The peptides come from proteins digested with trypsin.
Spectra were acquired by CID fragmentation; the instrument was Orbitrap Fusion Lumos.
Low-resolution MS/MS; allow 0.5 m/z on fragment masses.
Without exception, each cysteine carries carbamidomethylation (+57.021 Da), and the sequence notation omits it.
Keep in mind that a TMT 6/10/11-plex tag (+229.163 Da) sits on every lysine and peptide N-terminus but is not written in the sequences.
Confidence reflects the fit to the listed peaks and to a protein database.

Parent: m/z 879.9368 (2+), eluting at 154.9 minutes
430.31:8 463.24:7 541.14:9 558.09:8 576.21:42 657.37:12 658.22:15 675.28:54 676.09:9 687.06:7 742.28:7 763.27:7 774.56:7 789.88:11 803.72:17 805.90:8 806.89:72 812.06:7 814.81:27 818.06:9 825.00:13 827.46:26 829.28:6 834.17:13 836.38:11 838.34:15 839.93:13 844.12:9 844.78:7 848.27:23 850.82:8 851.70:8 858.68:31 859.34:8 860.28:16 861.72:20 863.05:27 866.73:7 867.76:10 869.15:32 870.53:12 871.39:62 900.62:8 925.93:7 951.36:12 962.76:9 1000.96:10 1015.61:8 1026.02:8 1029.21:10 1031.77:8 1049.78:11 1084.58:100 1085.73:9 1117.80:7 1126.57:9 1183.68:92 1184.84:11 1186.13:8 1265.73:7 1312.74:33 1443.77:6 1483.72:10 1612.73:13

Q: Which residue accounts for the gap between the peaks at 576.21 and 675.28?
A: For a gap of 99.07, the match is valine (V), with residue mass 99.07.

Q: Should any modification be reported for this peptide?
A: None.

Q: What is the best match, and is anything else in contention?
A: LGEDNINVVEGNEQ, very high

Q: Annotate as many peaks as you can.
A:
576.21  y5
675.28  y6
1084.58  b8
1183.68  b9
1312.74  b10
1483.72  b12
1612.73  b13
558.09  y5-H2O
658.22  y6-NH3
676.09  y6 isotope
1085.73  b8 isotope
1184.84  b9 isotope